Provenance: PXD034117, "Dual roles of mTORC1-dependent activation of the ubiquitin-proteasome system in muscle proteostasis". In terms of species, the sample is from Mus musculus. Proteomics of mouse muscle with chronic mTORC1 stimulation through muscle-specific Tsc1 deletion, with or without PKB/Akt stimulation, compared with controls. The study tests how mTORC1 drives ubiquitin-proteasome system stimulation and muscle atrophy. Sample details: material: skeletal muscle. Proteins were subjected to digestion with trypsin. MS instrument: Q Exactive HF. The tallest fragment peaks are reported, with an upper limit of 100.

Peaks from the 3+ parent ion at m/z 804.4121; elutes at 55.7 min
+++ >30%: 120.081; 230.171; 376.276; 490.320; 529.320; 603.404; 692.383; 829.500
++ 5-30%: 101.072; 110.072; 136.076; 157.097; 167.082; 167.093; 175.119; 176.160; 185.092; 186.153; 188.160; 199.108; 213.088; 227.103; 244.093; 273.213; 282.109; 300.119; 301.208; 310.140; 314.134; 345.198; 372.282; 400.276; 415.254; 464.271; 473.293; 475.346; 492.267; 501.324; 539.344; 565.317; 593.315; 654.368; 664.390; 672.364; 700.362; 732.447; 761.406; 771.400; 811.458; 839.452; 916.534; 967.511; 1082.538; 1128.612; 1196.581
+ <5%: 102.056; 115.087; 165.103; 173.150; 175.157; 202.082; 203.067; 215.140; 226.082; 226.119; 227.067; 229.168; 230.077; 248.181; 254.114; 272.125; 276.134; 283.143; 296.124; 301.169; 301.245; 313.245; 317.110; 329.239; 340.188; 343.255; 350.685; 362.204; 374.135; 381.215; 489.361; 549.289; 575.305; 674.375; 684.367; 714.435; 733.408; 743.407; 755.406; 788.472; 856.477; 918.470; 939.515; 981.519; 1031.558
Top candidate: (tmt)-AVEYFQDNSPDSPELNK(tmt), probability 0.99
PTMs: a TMT 6/10/11-plex tag on the N-terminus and a TMT 6/10/11-plex tag on K17
Precursor mass error: +3.6 ppm
Intensity explained: 78%
Bond coverage: 16 of 16
Neutral mass: 2410.214 Da
Peak annotations: imm(Q) at 101.072 | imm(E) at 102.056 | imm(F) at 120.081 | imm(Y) at 136.076 | internal SP-CO at 157.097 | internal SP-H2O at 167.082 | internal SP at 185.092 | internal PE-CO at 199.108 | internal NS at 202.082 | internal DS at 203.067 | internal PD at 213.088 | internal PE at 227.103 | internal DN at 230.077 | whole tag at 230.171 | internal QD at 244.093 | a1 at 273.213 | internal FQ at 276.134 | internal SPD-H2O at 282.109 | internal SPE-H2O at 296.124 | internal SPD at 300.119 | b1 at 301.208 | internal SPE at 314.134 | internal DNS at 317.110 | internal PEL at 340.188 | a2 at 372.282 | y1 at 376.276 | b2 at 400.276 | y5(2+) at 415.254 | y2-NH3 at 473.293 | y2 at 490.320 | a3 at 501.324 | b3 at 529.320 | y3 at 603.404 | a4 at 664.390 | b4-H2O at 674.375 | b4 at 692.383 | y4-H2O at 714.435 | y4 at 732.447 | a5 at 811.458 | y5 at 829.500 | b5 at 839.452 | y6 at 916.534 | a6 at 939.515 | b6 at 967.511 | y7 at 1031.558 | b7 at 1082.538 | y8 at 1128.612 | b8 at 1196.581